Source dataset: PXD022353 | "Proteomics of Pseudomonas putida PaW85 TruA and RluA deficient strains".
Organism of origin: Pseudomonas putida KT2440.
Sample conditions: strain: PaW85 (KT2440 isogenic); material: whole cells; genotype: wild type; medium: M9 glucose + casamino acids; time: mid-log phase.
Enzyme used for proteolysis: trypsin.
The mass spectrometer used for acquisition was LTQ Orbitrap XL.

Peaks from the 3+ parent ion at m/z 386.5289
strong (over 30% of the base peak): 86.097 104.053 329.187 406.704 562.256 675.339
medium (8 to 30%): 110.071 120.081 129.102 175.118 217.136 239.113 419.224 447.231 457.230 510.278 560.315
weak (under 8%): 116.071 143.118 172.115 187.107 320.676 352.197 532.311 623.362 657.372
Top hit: MLTHLDSQGR
Match probability: 0.99
Formula: C47H80N16O16S; Monoisotopic mass: 1156.5659 Da; Precursor mass error: -0.9 ppm; Cleavages seen: 6 of 9; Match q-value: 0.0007; Source protein: Cyclic pyranopterin monophosphate synthase (moaC, Q88NC0); Precursor neutral mass: 1156.565 Da
Ion assignments: 86.10 immonium L/I, 104.05 immonium M, 406.70 y7++, 675.34 y6, 562.26 y5, 110.07 immonium H, 217.14 a2, 447.23 y4, 239.11 internal TH, 175.12 y1, 457.23 y8++, 352.20 internal LTH